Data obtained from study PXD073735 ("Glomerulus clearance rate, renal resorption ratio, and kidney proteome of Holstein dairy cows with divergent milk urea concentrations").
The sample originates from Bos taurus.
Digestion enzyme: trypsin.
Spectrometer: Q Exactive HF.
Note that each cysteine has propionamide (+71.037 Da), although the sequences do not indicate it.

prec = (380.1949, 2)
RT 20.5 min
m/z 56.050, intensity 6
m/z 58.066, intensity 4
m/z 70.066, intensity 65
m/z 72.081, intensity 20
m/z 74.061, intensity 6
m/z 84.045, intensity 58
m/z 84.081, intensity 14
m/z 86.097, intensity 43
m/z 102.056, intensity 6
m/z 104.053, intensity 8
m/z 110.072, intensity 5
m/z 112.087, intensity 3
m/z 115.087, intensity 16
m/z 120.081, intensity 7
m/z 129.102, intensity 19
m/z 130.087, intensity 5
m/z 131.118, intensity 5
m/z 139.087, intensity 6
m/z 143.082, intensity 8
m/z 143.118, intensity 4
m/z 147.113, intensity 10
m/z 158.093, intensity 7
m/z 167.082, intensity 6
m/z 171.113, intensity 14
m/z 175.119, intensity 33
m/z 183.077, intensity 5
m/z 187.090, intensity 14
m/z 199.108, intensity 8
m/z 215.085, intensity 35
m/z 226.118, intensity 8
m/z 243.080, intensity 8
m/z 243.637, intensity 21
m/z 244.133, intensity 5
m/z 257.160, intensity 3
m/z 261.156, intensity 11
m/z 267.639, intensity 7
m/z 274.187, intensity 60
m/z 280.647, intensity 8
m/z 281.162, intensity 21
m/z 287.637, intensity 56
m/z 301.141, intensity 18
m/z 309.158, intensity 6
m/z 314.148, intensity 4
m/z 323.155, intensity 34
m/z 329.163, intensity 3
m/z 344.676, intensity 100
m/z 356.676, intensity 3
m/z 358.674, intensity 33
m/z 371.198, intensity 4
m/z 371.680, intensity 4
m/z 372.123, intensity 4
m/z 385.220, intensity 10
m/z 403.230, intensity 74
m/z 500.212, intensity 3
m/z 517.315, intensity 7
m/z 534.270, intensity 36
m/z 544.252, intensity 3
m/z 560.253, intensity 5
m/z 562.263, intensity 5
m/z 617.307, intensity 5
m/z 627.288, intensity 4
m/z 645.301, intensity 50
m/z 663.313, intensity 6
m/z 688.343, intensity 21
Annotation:
y6²⁺	344.676
y3	403.230
y2	274.187
E-H2O immonium	84.045
y4	534.270
y1	175.119
y6	688.343
V immonium	72.081
a2	115.087
y3-H2O	385.220
b2	143.082
b3	226.118
M immonium	104.053
y4²⁺	267.639
y1-NH3	158.093
E immonium	102.056
y5²⁺	309.158
y5	617.307
precursor-NH3²⁺	371.680
R-NH3 immonium	112.087
y2-NH3	257.160
Peptide candidates: {"AAT[-18.0106]MEVR": 0.90}
Precursor error: +1.0 ppm
Share of listed intensity explained: 45%
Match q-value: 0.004
Protein match: Epiplakin 1 (EPPK1, A0A3Q1LMV9)
Neutral mass: 758.375 Da